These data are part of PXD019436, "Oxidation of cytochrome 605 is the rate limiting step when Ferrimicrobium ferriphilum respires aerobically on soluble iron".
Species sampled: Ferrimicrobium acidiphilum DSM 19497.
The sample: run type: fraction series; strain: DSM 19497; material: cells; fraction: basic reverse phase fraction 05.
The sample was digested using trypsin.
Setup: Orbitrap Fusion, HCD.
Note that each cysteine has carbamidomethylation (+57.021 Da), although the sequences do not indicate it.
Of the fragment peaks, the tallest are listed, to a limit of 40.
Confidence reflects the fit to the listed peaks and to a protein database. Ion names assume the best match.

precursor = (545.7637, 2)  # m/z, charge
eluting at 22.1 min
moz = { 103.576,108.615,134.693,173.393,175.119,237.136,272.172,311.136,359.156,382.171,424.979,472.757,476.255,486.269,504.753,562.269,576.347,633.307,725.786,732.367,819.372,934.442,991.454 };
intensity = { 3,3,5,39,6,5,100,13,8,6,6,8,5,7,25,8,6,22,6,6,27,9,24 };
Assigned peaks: 175.12 = y(1) +R; 272.17 = y(2) +P; 486.27 = y(4) +VD; 633.31 = y(5) +M(+15.99); 732.37 = y(6) +V; 934.44 = y(8) +DS; 991.45 = y(9) +G; 359.16 = b(4)
ID: VGDSVM(+15.99)VDPR [99%]
Modifications: oxidation on M6
Molecular formula: C44H75N13O17S
Calculated mass: 1089.5125 Da
Intensity explained: 53%
Bonds covered: 7 of 9
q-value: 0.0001
Source protein: AAA ATPase forming ring-shaped complexes (mpa, A0A0D8FXC0)
Residues: 191-200
Organism: Ferrimicrobium acidiphilum